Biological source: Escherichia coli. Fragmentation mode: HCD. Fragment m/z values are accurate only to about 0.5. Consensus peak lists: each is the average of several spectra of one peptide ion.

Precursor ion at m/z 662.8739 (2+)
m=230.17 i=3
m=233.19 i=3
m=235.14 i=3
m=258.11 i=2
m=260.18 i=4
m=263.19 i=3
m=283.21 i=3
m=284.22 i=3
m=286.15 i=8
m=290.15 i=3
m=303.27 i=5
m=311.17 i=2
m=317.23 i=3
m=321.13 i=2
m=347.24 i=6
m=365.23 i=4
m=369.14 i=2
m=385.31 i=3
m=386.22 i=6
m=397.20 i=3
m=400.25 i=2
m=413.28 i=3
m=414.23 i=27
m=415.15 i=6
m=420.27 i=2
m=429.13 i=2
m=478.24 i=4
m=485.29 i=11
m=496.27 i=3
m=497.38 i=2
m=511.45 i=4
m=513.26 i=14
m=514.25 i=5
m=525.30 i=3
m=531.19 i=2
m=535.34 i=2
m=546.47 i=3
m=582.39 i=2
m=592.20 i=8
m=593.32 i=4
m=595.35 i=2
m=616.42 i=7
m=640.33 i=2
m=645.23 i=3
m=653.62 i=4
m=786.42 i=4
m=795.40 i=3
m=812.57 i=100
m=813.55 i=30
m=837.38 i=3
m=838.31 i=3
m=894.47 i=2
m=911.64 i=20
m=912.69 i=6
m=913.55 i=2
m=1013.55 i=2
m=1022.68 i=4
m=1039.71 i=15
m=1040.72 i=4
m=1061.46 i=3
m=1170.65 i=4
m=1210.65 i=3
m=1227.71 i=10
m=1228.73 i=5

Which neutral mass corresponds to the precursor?
1323.733 Da; that is (m/z − 1.00728) times 2.

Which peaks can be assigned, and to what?
- y(7), 812.57
- y(7) iso1, 813.55
- b(4), 414.23
- y(8), 911.64
- y(9), 1039.71
- b(5), 513.26
- a(5), 485.29
- y(11), 1227.71
- b(6)-H2O, 592.20
- b(3), 286.15
- y(5), 616.42
- a(4), 386.22
- b(4) iso1, 415.15
- y(8) iso1, 912.69
- b(5) iso1, 514.25
- y(11) iso1, 1228.73
- y(9) iso1, 1040.72
- y(9)-NH3, 1022.68
- y(10), 1170.65
- b(4)-NH3, 397.20
- b(5)-NH3, 496.27
- a(3), 258.11
- a(6), 582.39

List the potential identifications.
1) PGMQVPVSQLIR - very high

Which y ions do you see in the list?
y5, y7, y8, y9, y10 and y11.

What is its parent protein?
D-alanyl-D-alanine carboxypeptidase DacA (dacA, P0AEB2), residues 122 to 133.